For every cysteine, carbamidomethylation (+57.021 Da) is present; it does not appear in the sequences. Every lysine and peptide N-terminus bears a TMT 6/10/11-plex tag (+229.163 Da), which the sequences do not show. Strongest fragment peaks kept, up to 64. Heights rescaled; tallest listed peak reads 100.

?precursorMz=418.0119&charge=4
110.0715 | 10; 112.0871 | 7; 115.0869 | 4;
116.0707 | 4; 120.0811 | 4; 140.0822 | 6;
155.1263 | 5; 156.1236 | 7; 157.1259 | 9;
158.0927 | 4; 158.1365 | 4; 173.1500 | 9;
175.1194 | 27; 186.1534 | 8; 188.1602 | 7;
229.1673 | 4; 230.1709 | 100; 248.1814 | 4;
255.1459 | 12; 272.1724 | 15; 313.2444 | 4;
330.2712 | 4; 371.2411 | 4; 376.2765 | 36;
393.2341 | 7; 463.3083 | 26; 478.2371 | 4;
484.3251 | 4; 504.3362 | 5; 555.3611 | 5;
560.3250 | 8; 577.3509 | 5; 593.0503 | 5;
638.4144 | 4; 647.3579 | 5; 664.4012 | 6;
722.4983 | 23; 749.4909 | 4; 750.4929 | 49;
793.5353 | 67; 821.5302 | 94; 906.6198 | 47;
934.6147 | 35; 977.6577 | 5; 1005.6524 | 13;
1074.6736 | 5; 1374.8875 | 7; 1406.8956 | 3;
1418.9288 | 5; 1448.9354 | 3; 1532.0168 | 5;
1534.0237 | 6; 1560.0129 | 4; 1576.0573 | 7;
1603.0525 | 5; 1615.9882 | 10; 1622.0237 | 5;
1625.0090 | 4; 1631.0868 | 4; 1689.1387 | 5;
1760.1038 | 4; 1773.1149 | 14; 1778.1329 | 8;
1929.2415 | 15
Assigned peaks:
y1 +K 376.28
y2 +S 463.31
y3 +N 577.35
b1 +Y 393.23
b2 +K 750.49
b3 +A 821.53
b4 +I 934.61
b5 +A 1005.65
y3-NH3 560.33
y4-NH3 647.36
b6-H2O 1074.67
a2 722.50
a3 793.54
a4 906.62
a5 977.66
cleaved tag 230.17
Potential peptides:
#1 YKAIASNSK, 0.99
Mods: only the fixed ones
Elemental formula: C67[13C]12H132N15[15N]3O20
Theoretical neutral mass: 1668.0179 Da
Error: +0.4 ppm
Intensity explained: 62%
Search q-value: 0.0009
Organism: Homo sapiens
Neutral mass: 1668.018 Da

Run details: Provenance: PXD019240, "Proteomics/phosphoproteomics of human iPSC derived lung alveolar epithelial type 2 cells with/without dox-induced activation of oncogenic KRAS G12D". Taxonomy: Homo sapiens. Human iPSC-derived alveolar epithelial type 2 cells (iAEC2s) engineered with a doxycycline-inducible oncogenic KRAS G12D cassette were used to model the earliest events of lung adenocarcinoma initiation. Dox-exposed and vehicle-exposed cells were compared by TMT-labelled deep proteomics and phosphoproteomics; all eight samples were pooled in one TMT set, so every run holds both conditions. Sample conditions: strain: iPSC line with NKX2-1 GFP and SFTPC tdTomato reporters; material: iPSC-derived alveolar epithelial type 2 cells; genotype: doxycycline-inducible KRAS G12D in AAVS1; extract: whole proteome; tmt mix: doxycycline vs vehicle. The protein sample was treated with trypsin for digestion. Mass spectrometer: Q Exactive HF-X. Fragments with a clear isotope pattern were recalculated as singly charged ions.